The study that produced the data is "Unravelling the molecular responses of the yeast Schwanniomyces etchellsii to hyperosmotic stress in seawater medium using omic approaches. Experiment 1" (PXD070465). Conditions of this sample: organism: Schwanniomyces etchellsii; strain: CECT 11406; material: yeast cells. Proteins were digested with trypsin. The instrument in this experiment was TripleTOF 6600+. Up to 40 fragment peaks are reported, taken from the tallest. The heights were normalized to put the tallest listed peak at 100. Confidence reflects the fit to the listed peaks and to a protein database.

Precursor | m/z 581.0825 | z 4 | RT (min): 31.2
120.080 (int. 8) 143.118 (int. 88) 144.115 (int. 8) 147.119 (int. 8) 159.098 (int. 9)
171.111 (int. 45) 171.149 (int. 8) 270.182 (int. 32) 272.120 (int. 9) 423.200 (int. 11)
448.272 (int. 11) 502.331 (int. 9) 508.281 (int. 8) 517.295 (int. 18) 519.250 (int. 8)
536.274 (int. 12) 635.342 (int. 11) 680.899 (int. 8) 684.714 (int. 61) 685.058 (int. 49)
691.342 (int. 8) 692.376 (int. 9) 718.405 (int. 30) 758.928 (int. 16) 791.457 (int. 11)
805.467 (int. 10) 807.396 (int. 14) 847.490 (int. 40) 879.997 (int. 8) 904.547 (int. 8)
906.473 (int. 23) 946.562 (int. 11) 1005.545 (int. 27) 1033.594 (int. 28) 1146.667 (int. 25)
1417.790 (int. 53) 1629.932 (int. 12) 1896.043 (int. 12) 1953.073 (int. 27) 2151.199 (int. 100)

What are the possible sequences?
GLVVGHEIVGDVISVGDKVTSIK
Certainty: 99%

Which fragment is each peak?
ion	m/z
a2	143.118
b2	171.111
b3	270.182
internal VGHE	423.200
y4	448.272
y10^2+	517.295
y13^2+	680.899
y20^3+	684.714
b7	692.376
y15^2+	758.928
b8	805.467
y8	847.490
y17^2+	879.997
y9	946.562
y10	1033.594
y11	1146.667
y14	1417.790
y16	1629.932
y18	1896.043
y19	1953.073
y21	2151.199